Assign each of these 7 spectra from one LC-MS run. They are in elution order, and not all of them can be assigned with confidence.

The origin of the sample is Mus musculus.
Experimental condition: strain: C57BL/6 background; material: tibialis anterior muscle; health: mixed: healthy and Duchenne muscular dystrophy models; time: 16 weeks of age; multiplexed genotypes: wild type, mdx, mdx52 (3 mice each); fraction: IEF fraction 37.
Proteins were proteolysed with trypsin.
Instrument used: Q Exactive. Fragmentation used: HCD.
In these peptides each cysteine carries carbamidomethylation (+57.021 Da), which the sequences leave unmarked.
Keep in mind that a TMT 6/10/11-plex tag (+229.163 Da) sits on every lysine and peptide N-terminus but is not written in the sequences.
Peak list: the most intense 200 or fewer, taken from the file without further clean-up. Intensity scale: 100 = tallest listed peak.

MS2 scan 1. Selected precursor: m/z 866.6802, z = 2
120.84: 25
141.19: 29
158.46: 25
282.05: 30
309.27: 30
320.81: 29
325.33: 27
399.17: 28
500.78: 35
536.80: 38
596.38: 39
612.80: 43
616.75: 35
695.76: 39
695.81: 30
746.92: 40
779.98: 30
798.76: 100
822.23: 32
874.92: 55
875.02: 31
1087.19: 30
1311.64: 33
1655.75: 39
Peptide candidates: no confident match

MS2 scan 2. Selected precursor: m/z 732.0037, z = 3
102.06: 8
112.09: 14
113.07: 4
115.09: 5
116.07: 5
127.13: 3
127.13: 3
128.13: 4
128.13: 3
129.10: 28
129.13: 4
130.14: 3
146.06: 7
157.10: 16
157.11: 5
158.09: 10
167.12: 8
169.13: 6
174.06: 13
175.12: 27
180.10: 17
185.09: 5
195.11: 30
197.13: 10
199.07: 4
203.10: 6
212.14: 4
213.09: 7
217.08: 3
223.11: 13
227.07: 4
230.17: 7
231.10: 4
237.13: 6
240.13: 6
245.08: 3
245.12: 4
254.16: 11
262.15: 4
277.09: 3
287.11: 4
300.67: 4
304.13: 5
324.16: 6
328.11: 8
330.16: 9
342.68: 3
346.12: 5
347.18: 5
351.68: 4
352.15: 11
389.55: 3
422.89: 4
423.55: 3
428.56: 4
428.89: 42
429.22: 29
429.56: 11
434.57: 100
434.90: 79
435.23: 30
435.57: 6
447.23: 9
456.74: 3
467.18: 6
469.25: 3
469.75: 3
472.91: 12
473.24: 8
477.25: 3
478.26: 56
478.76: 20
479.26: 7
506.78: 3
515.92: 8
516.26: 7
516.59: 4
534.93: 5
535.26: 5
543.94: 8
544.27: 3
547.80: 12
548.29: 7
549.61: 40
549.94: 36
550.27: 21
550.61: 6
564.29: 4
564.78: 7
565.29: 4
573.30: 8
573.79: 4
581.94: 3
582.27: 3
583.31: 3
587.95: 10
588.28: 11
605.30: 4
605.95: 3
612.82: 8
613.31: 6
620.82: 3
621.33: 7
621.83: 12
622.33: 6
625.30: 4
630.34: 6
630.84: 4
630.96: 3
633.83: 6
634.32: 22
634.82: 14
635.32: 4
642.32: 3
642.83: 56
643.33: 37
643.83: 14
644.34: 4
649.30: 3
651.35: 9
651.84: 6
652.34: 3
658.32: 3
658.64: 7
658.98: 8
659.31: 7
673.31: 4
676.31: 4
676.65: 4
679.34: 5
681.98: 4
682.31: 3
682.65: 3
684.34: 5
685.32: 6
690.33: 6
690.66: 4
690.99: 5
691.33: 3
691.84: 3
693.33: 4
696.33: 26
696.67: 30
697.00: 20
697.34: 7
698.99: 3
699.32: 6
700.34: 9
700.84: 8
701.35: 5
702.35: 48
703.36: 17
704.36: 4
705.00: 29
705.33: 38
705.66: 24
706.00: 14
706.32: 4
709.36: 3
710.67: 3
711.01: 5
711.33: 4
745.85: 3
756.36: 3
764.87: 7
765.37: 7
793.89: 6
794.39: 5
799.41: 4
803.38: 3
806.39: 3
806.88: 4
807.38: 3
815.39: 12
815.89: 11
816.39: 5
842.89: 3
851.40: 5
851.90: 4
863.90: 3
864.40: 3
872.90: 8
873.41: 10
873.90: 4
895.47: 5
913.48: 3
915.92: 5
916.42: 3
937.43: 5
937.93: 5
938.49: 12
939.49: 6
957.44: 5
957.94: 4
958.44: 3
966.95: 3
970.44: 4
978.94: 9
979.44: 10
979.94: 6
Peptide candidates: unknown

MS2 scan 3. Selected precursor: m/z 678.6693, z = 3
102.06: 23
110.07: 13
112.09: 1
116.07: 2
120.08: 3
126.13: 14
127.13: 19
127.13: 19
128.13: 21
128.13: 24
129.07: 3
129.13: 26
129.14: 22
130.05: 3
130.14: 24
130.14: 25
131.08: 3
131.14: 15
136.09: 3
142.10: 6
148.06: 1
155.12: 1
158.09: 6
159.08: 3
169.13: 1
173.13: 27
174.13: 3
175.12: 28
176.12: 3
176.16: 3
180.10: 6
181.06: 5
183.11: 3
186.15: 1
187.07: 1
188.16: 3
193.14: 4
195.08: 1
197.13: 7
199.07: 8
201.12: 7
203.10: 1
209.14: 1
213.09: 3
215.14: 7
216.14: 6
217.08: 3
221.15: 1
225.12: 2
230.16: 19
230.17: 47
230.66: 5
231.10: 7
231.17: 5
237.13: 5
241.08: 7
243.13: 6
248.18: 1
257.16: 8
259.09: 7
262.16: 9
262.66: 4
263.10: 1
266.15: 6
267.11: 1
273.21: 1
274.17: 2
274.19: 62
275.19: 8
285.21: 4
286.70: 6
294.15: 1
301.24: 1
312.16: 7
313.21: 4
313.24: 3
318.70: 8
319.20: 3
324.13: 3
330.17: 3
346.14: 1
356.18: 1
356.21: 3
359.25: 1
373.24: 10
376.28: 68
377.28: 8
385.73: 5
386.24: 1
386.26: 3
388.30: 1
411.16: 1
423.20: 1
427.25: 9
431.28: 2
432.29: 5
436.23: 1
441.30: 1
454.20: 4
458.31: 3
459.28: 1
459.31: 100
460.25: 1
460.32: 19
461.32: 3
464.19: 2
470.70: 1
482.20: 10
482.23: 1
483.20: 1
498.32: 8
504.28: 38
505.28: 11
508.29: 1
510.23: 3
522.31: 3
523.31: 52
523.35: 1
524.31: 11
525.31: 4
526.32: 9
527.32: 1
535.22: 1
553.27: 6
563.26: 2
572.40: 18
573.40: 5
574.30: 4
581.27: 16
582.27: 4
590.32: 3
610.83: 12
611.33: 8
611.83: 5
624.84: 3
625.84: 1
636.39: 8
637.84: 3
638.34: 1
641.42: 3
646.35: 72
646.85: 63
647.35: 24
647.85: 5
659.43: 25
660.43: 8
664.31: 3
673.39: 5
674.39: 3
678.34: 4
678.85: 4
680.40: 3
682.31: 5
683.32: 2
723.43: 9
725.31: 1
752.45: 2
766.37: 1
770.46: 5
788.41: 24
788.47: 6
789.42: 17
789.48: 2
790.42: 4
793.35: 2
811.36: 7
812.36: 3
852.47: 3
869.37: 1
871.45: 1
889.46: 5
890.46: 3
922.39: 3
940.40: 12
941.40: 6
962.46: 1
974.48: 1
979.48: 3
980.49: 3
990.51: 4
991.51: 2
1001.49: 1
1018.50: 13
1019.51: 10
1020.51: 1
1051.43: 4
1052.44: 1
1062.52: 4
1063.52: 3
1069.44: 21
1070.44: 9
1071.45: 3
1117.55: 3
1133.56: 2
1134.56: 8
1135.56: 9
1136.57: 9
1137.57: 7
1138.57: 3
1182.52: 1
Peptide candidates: unknown

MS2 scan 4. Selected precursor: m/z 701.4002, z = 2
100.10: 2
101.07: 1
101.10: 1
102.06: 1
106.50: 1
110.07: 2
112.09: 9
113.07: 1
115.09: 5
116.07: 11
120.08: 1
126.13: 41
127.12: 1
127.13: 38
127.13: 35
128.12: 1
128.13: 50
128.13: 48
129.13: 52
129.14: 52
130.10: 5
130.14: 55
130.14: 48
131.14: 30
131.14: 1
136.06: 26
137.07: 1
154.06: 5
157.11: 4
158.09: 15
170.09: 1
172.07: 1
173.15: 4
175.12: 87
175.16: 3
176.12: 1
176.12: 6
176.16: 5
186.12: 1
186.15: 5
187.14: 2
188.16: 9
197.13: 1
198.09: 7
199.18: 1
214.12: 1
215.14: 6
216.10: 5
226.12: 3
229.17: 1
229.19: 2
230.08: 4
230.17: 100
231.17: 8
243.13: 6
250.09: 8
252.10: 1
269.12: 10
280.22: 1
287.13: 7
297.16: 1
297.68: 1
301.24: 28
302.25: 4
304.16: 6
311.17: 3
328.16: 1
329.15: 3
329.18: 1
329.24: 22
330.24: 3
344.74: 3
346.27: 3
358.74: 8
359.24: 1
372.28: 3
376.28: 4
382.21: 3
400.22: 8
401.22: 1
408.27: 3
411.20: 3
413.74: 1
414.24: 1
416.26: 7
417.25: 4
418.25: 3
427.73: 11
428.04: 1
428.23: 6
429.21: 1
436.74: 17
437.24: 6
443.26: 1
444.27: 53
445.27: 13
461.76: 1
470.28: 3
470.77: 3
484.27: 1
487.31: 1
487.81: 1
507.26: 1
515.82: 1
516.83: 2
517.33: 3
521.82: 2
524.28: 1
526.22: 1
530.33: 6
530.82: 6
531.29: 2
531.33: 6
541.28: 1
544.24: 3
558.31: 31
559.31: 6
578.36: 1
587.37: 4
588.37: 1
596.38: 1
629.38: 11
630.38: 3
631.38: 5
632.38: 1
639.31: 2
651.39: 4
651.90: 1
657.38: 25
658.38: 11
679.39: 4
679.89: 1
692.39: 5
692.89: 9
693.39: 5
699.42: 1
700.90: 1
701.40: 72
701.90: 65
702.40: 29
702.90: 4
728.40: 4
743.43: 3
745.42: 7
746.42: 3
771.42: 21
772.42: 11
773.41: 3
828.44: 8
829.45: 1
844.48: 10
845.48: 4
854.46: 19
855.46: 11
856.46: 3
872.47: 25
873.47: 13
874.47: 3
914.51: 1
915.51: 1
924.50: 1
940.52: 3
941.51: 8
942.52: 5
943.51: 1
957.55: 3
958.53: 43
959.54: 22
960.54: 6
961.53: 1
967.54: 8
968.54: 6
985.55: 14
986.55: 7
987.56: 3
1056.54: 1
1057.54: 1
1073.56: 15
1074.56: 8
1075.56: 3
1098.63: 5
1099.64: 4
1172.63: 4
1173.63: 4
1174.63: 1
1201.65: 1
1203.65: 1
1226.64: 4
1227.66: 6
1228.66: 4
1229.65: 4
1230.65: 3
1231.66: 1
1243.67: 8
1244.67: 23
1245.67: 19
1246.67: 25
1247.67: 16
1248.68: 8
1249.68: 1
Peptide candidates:
#1 VDNVNTIIER | confident
Calculated mass: 1400.7826 Da | Precursor error: +2.3 ppm | Share of listed intensity explained: 77% | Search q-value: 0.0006 | Protein's organism: Mus musculus
Peaks accounted for:
  102.06 Imm-E
  112.09 Imm-R-NH3
  126.13 tag reporter
  127.12 tag reporter
  127.13 tag reporter
  127.13 tag reporter
  128.12 tag reporter
  128.13 tag reporter
  128.13 tag reporter
  129.13 tag reporter
  129.14 tag reporter
  130.14 tag reporter
  130.14 tag reporter
  131.14 tag reporter
  131.14 tag reporter
  157.11 y(1)-H2O
  158.09 y(1)-NH3
  175.12 y(1)
  176.12 y(1) isotope
  186.12 int NV-CO
  187.14 int TI-CO
  197.13 int TI-H2O
  198.09 int NT-H2O
  214.12 int NV
  215.14 int TI
  216.10 int NT
  230.08 int DN
  230.17 tag ion
  231.17 tag ion isotope
  243.13 int IE
  287.13 y(2)-NH3
  301.24 a(1)
  302.25 a(1) isotope
  304.16 y(2)
  311.17 int NTI-H2O
  328.16 int NVN
  329.15 int DNV
  329.18 int NTI
  329.24 b(1)
  330.24 b(1) isotope
  400.22 y(3)-NH3
  401.22 y(3)-NH3 isotope
  414.24 y(7)-NH3(2+)
  417.25 y(3)
  418.25 y(3) isotope
  429.21 int NVNT
  444.27 b(2)
  445.27 b(2) isotope
  530.33 y(4)
  541.28 b(3)-NH3
  558.31 b(3)
  559.31 b(3) isotope
  629.38 a(4)
  630.38 a(4) isotope
  631.38 y(5)
  632.38 y(5) isotope
  657.38 b(4)
  658.38 b(4) isotope
  692.39 precursor-H2O(2+)
  692.89 precursor-NH3(2+)
  693.39 precursor-NH3(2+) isotope
  701.40 precursor(2+)
  701.90 precursor(2+) isotope
  702.40 precursor(2+) 2nd isotope
  702.90 precursor(2+) 3rd isotope
  728.40 y(6)-NH3
  743.43 a(5)
  745.42 y(6)
  746.42 y(6) isotope
  771.42 b(5)
  772.42 b(5) isotope
  854.46 b(6)-H2O
  855.46 b(6)-H2O isotope
  856.46 b(6)-H2O 2nd isotope
  872.47 b(6)
  873.47 b(6) isotope
  874.47 b(6) 2nd isotope
  940.52 y(8)-H2O
  941.51 y(8)-NH3
  942.52 y(8)-NH3 isotope
  957.55 a(7)
  958.53 y(8)
  959.54 y(8) isotope
  960.54 y(8) 2nd isotope
  961.53 y(8) 3rd isotope
  967.54 b(7)-H2O
  968.54 b(7)-H2O isotope
  985.55 b(7)
  986.55 b(7) isotope
  987.56 b(7) 2nd isotope
  1056.54 y(9)-NH3
  1057.54 y(9)-NH3 isotope
  1073.56 y(9)
  1074.56 y(9) isotope
  1075.56 y(9) 2nd isotope
  1098.63 b(8)
  1099.64 b(8) isotope

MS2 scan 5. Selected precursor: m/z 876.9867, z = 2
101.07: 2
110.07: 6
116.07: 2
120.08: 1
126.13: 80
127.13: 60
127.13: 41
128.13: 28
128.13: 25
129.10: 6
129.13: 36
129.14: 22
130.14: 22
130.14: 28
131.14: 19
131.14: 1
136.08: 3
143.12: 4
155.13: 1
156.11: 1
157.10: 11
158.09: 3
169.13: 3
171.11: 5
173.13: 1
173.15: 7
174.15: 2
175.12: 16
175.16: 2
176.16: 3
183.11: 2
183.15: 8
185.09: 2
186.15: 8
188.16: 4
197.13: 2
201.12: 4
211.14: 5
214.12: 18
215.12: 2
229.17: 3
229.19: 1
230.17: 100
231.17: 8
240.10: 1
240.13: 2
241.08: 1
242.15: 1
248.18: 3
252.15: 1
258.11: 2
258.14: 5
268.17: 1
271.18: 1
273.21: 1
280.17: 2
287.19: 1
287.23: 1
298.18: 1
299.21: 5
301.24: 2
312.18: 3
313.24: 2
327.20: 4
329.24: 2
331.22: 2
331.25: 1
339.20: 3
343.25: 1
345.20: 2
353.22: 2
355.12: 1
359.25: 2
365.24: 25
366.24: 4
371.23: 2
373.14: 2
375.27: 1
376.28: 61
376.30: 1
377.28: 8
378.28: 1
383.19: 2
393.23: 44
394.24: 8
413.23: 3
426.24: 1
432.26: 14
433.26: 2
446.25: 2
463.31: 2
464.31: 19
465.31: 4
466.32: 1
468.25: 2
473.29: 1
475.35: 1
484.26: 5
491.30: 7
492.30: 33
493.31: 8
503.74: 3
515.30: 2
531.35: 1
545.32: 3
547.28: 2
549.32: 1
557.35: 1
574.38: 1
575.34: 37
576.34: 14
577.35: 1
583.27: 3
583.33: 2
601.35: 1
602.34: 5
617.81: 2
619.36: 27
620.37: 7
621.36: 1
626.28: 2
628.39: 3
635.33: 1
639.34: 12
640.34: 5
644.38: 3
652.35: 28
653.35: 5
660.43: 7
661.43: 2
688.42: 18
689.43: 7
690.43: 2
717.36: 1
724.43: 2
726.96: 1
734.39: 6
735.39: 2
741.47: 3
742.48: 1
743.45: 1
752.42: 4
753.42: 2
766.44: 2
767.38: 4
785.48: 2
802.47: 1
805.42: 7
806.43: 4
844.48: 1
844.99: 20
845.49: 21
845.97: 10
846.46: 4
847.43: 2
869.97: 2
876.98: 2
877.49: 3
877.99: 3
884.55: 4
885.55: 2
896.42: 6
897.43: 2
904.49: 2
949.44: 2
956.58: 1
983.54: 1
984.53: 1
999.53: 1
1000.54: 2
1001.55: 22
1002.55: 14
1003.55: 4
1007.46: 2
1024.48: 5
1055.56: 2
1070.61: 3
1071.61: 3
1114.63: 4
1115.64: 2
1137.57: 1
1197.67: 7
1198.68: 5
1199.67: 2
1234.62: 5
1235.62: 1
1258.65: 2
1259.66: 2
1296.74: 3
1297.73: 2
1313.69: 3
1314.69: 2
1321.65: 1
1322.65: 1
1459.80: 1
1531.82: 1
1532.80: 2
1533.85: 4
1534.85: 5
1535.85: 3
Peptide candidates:
#1 YVM[+15.9949]LPVADQDK | confident
Calculated mass: 1751.9534 Da | Precursor error: +3.1 ppm | Share of listed intensity explained: 73% | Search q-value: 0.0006 | Protein's organism: Mus musculus
Peaks accounted for:
  101.07 Imm-Q
  126.13 tag reporter
  127.13 tag reporter
  127.13 tag reporter
  128.13 tag reporter
  128.13 tag reporter
  129.13 tag reporter
  129.14 tag reporter
  130.14 tag reporter
  130.14 tag reporter
  131.14 tag reporter
  131.14 tag reporter
  136.08 Imm-Y
  230.17 tag ion
  231.17 tag ion isotope
  268.17 int PVA
  359.25 y(1)-NH3
  365.24 a(1)
  366.24 a(1) isotope
  376.28 y(1)
  377.28 y(1) isotope
  378.28 y(1) 2nd isotope
  383.19 int PVAD
  393.23 b(1)
  394.24 b(1) isotope
  464.31 a(2)
  465.31 a(2) isotope
  466.32 a(2) 2nd isotope
  473.29 y(2)-H2O
  491.30 y(2)
  492.30 b(2)
  493.31 b(2) isotope
  575.34 b(3)-CH4SO
  576.34 b(3)-CH4SO isotope
  577.35 b(3)-CH4SO 2nd isotope
  601.35 y(3)-H2O
  602.34 y(3)-NH3
  619.36 y(3)
  620.37 y(3) isotope
  626.28 int PVADQD
  639.34 b(3)
  640.34 b(3) isotope
  688.42 b(4)-CH4SO
  689.43 b(4)-CH4SO isotope
  690.43 b(4)-CH4SO 2nd isotope
  717.36 y(4)-NH3
  724.43 a(4)
  734.39 y(4)
  735.39 y(4) isotope
  752.42 b(4)
  753.42 b(4) isotope
  785.48 b(5)-CH4SO
  805.42 y(5)
  806.43 y(5) isotope
  844.99 precursor-CH4SO(2+)
  845.49 precursor-CH4SO(2+) isotope
  876.98 precursor(2+)
  877.49 precursor(2+) isotope
  877.99 precursor(2+) 2nd isotope
  884.55 b(6)-CH4SO
  885.55 b(6)-CH4SO isotope
  904.49 y(6)
  983.54 y(7)-H2O
  984.53 y(7)-NH3
  1001.55 y(7)
  1002.55 y(7) isotope
  1003.55 y(7) 2nd isotope
  1070.61 b(8)-CH4SO
  1071.61 b(8)-CH4SO isotope
  1114.63 y(8)
  1115.64 y(8) isotope
  1197.67 y(9)-CH4SO
  1198.68 b(9)-CH4SO
  1199.67 b(9)-CH4SO isotope
  1296.74 y(10)-CH4SO
  1297.73 y(10)-CH4SO isotope
  1313.69 b(10)-CH4SO
  1314.69 b(10)-CH4SO isotope
Likely co-fragmented peptide: TTM[+15.9949]ILLCEDGSLR (2+), giving y(1) 175.12, y(4) 432.26, y(5) 547.28, y(8) 949.44, y(11) 1322.65

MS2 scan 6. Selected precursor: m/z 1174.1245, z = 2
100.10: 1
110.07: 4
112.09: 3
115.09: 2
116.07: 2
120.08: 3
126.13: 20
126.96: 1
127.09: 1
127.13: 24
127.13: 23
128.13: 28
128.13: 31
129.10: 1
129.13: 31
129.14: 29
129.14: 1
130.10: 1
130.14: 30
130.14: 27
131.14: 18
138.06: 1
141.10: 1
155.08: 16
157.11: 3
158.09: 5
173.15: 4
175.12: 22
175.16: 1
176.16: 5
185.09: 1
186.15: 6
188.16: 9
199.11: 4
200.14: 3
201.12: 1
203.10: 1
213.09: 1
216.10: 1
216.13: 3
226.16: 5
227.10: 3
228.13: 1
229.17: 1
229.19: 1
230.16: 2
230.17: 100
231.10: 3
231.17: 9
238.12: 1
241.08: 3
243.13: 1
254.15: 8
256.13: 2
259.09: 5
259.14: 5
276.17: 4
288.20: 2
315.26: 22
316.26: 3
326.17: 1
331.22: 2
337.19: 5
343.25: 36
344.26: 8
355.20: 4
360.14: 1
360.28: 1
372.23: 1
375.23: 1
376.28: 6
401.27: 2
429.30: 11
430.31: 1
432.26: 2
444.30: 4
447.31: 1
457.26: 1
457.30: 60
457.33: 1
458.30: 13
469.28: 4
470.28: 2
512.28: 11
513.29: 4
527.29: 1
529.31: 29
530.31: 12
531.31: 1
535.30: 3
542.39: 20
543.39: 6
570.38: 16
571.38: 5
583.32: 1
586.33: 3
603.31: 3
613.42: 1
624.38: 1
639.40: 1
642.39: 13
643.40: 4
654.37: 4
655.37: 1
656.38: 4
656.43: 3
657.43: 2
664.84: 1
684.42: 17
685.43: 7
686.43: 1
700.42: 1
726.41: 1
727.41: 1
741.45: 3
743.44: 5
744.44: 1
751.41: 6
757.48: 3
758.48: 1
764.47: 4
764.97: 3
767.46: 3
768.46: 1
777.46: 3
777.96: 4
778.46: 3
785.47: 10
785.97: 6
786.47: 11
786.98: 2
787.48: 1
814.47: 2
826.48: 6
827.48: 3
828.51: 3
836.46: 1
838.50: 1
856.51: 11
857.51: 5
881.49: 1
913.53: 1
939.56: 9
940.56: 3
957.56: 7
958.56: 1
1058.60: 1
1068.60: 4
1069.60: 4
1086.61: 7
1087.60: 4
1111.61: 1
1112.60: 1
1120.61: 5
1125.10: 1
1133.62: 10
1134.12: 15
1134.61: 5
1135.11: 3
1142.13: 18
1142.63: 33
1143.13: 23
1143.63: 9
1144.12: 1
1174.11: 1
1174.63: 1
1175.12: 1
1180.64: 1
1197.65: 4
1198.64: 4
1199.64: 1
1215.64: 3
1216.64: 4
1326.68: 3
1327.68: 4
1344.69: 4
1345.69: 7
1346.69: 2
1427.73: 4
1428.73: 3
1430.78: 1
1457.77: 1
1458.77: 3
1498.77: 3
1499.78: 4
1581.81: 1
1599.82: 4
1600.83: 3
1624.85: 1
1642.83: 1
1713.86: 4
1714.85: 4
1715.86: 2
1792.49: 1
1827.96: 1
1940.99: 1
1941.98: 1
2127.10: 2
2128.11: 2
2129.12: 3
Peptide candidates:
#1 LNINTATEEELM[+15.9949]TLPGVTR | confident
Calculated mass: 2346.2304 Da | Precursor error: +1.7 ppm | Share of listed intensity explained: 80% | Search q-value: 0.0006 | Protein's organism: Mus musculus
Peaks accounted for:
  112.09 Imm-R-NH3
  126.13 tag reporter
  127.09 int PG-CO
  127.13 tag reporter
  127.13 tag reporter
  128.13 tag reporter
  128.13 tag reporter
  129.13 tag reporter
  129.14 tag reporter
  129.14 tag reporter
  130.14 tag reporter
  130.14 tag reporter
  131.14 tag reporter
  155.08 int PG
  157.11 y(1)-H2O
  158.09 y(1)-NH3
  175.12 y(1)
  200.14 int NI-CO
  201.12 int VT
  203.10 int TE-CO
  213.09 int TE-H2O
  216.10 int NT
  228.13 int NI
  230.17 tag ion
  231.10 int TE
  231.17 tag ion isotope
  241.08 int EE-H2O
  243.13 int EL
  254.15 int PGV
  259.09 int EE
  259.14 y(2)-NH3
  276.17 y(2)
  315.26 a(1)
  316.26 a(1) isotope
  343.25 b(1)
  344.26 b(1) isotope
  355.20 int PGVT
  360.14 int TEE
  375.23 y(3)
  429.30 a(2)
  430.31 a(2) isotope
  432.26 y(4)
  457.30 b(2)
  458.30 b(2) isotope
  512.28 y(5)-NH3
  513.29 y(5)-NH3 isotope
  529.31 y(5)
  530.31 y(5) isotope
  531.31 y(5) 2nd isotope
  542.39 a(3)
  543.39 a(3) isotope
  570.38 b(3)
  571.38 b(3) isotope
  624.38 y(6)-H2O
  642.39 y(6)
  643.40 y(6) isotope
  656.43 a(4)
  657.43 a(4) isotope
  684.42 b(4)
  685.43 b(4) isotope
  686.43 b(4) 2nd isotope
  726.41 y(7)-NH3
  743.44 y(7)
  744.44 y(7) isotope
  757.48 a(5)
  758.48 a(5) isotope
  767.46 b(5)-H2O
  785.47 b(5)
  826.48 y(8)-CH4SO
  827.48 y(8)-CH4SO isotope
  828.51 a(6)
  838.50 b(6)-H2O
  856.51 b(6)
  857.51 b(6) isotope
  939.56 y(9)-CH4SO
  940.56 y(9)-CH4SO isotope
  957.56 b(7)
  958.56 b(7) isotope
  1058.60 a(8)
  1068.60 y(10)-CH4SO
  1069.60 y(10)-CH4SO isotope
  1086.61 b(8)
  1087.60 b(8) isotope
  1142.13 precursor-CH4SO(2+)
  1142.63 precursor-CH4SO(2+) isotope
  1143.13 precursor-CH4SO(2+) 2nd isotope
  1143.63 precursor-CH4SO(2+) 3rd isotope
  1197.65 y(11)-CH4SO
  1215.64 b(9)
  1216.64 b(9) isotope
  1326.68 b(10)-H2O
  1327.68 b(10)-H2O isotope
  1344.69 b(10)
  1457.77 b(11)
  1498.77 y(14)-CH4SO
  1499.78 y(14)-CH4SO isotope
  1599.82 y(15)-CH4SO
  1600.83 y(15)-CH4SO isotope
  1713.86 y(16)-CH4SO
  1714.85 y(16)-CH4SO isotope
  1715.86 y(16)-CH4SO 2nd isotope
  1940.99 y(18)-CH4SO
  1941.98 y(18)-CH4SO isotope

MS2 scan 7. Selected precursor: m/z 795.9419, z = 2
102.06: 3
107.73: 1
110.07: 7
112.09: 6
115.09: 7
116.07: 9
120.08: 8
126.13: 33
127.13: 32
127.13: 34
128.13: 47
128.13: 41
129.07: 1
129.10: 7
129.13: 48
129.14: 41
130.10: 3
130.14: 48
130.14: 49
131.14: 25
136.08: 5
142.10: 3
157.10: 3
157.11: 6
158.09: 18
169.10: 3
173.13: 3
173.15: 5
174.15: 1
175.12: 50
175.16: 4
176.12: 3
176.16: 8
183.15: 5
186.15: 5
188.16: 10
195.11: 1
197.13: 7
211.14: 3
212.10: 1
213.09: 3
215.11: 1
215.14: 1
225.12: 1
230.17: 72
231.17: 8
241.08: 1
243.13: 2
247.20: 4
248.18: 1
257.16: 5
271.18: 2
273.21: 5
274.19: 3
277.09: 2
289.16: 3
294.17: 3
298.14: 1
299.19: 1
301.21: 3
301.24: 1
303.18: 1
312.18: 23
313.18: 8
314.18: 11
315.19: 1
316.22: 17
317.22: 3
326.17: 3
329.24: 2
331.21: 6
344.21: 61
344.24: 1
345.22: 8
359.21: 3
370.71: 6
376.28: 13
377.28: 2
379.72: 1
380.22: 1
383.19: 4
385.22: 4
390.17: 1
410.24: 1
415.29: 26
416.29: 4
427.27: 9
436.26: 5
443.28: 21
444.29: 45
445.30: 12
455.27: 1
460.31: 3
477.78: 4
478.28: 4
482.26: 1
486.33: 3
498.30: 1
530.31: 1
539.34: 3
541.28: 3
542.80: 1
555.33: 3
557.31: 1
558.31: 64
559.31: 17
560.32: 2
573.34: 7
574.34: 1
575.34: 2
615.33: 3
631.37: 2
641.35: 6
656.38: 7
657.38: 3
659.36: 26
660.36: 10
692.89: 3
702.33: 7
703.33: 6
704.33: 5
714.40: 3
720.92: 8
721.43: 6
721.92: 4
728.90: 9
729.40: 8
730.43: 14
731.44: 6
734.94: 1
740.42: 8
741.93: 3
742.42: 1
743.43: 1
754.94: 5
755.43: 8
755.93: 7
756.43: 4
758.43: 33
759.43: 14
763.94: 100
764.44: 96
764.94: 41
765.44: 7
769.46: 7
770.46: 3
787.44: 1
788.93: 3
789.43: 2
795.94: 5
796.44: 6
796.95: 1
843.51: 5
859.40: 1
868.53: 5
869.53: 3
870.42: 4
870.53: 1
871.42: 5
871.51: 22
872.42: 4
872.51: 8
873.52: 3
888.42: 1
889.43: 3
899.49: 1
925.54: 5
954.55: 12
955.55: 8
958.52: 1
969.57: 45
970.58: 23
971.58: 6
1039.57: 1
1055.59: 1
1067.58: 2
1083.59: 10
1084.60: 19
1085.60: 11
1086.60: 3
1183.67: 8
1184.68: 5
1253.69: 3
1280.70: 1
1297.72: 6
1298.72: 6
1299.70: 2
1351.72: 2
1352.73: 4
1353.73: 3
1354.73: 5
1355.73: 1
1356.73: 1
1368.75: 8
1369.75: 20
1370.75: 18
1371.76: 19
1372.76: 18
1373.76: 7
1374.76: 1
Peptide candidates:
#1 NVDTVLM[+15.9949]ELGVR | confident
Calculated mass: 1589.8650 Da | Precursor error: +2.7 ppm | Share of listed intensity explained: 76% | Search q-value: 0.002 | Protein's organism: Mus musculus
Peaks accounted for:
  102.06 Imm-E
  112.09 Imm-R-NH3
  126.13 tag reporter
  127.13 tag reporter
  127.13 tag reporter
  128.13 tag reporter
  128.13 tag reporter
  129.10 int GV-CO
  129.13 tag reporter
  129.14 tag reporter
  130.14 tag reporter
  130.14 tag reporter
  131.14 tag reporter
  157.10 int GV
  157.11 y(1)-H2O
  158.09 y(1)-NH3
  175.12 y(1)
  176.12 y(1) isotope
  215.14 int EL-CO
  225.12 int EL-H2O
  230.17 tag ion
  231.17 tag ion isotope
  243.13 int EL
  257.16 y(2)-NH3
  274.19 y(2)
  277.09 int M[+15.9949]E
  314.18 y(3)-NH3
  315.19 y(3)-NH3 isotope
  316.22 a(1)
  317.22 a(1) isotope
  331.21 y(3)
  344.21 b(1)
  345.22 b(1) isotope
  390.17 int LM[+15.9949]E
  415.29 a(2)
  416.29 a(2) isotope
  427.27 y(4)-NH3
  443.28 b(2)
  444.29 y(4)
  445.30 y(4) isotope
  530.31 a(3)
  541.28 b(3)-NH3
  555.33 y(5)-H2O
  558.31 b(3)
  559.31 b(3) isotope
  560.32 b(3) 2nd isotope
  573.34 y(5)
  574.34 y(5) isotope
  615.33 y(11)-H2O(2+)
  641.35 b(4)-H2O
  656.38 y(6)-CH4SO
  657.38 y(6)-CH4SO isotope
  659.36 b(4)
  660.36 b(4) isotope
  730.43 a(5)
  731.44 a(5) isotope
  740.42 b(5)-H2O
  758.43 b(5)
  759.43 b(5) isotope
  763.94 precursor-CH4SO(2+)
  764.44 precursor-CH4SO(2+) isotope
  764.94 precursor-CH4SO(2+) 2nd isotope
  765.44 precursor-CH4SO(2+) 3rd isotope
  769.46 y(7)-CH4SO
  770.46 y(7)-CH4SO isotope
  795.94 precursor(2+)
  796.44 precursor(2+) isotope
  796.95 precursor(2+) 2nd isotope
  843.51 a(6)
  868.53 y(8)-CH4SO
  869.53 y(8)-CH4SO isotope
  870.53 y(8)-CH4SO 2nd isotope
  871.51 b(6)
  872.51 b(6) isotope
  873.52 b(6) 2nd isotope
  954.55 b(7)-CH4SO
  955.55 b(7)-CH4SO isotope
  969.57 y(9)-CH4SO
  970.58 y(9)-CH4SO isotope
  971.58 y(9)-CH4SO 2nd isotope
  1083.59 b(8)-CH4SO
  1084.60 y(10)-CH4SO
  1085.60 y(10)-CH4SO isotope
  1086.60 y(10)-CH4SO 2nd isotope
  1183.67 y(11)-CH4SO
  1184.68 y(11)-CH4SO isotope
  1253.69 b(10)-CH4SO